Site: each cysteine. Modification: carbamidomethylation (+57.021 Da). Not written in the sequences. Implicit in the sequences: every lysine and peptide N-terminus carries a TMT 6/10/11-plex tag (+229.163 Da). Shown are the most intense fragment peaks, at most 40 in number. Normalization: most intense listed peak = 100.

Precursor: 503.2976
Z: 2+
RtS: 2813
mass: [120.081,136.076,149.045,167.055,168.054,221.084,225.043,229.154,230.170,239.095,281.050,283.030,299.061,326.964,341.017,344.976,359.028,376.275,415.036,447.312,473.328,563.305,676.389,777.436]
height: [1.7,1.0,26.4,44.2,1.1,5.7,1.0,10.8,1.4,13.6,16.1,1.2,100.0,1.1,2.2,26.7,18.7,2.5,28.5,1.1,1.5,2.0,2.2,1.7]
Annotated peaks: 229.15 is y2, 563.31 is b3, 676.39 is b4, 777.44 is b5, 230.17 is whole tag
Rank 1: MTTLTPL - 0.50; alternatively anything else - 0.50
Neutral mass: 1004.581 Da

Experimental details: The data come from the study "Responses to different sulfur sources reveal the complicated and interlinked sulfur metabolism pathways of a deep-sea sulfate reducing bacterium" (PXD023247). organism=Oceanidesulfovibrio marinus. Conditions of this sample: run type: fraction series; strain: CS1; material: cells. Protein digestion was performed with trypsin. Spectra from Q Exactive Plus, fragmentation method HCD.